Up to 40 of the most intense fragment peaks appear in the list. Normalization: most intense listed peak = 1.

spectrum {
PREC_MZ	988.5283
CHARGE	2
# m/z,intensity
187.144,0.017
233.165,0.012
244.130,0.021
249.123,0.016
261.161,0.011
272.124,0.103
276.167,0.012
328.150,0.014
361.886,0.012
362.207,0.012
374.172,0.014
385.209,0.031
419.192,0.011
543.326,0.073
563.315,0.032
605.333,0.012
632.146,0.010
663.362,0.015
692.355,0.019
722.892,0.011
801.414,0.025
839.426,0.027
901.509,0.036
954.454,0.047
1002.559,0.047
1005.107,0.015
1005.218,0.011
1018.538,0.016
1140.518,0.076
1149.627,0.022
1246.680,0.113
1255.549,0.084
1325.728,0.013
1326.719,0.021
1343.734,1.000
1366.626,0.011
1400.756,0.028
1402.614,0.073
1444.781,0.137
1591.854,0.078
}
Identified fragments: 261.16 [y2 +NK], 362.21 [y3 +T], 1343.73 [b12], 1400.76 [b13 +G], 244.13 [y2-17], 1325.73 [b12-18], 1326.72 [b12-17], 663.36 [b12-18(2+)], 692.36 [b13-17(2+)], 272.12 [internal VGD], 385.21 [internal LVGD]
Candidate: QKANEVSKM[Oxidation]VLVGDVTNK
Probability correct: 60%
Close rivals: n/a
Measured neutral mass: 1975.042 Da

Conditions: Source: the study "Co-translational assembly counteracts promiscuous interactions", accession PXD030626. Derived from Saccharomyces cerevisiae. Peptides were produced with trypsin as the protease. Instrument for these spectra: Orbitrap Fusion Lumos. Fragment peaks have been charge-reduced to 1+ wherever their charge could be determined.